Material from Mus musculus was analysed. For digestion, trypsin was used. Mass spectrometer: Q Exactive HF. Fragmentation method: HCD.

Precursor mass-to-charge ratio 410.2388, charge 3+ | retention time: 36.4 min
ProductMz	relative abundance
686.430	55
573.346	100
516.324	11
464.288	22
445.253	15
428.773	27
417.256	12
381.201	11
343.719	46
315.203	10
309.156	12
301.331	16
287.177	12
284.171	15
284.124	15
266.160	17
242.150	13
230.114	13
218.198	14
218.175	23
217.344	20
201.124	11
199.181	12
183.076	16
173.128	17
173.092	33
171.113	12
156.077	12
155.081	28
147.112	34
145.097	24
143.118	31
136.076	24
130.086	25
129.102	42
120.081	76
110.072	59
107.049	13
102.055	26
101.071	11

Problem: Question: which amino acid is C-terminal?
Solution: That is lysine (K).

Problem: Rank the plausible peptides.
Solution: EATAGIIGVNRK
Match probability: 0.99

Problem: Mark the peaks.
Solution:
  102.06 a1
  129.10 y1-H2O
  130.09 y1-NH3
  143.12 internal GI-CO
  147.11 y1
  171.11 internal GI
  173.09 a2
  183.08 b2-H2O
  230.11 internal TAG
  242.15 internal AGI
  284.12 b3-H2O
  287.18 y5++
  343.72 y6++
  417.26 y3
  428.77 y8++
  464.29 y9++
  516.32 y4
  573.35 y5
  686.43 y6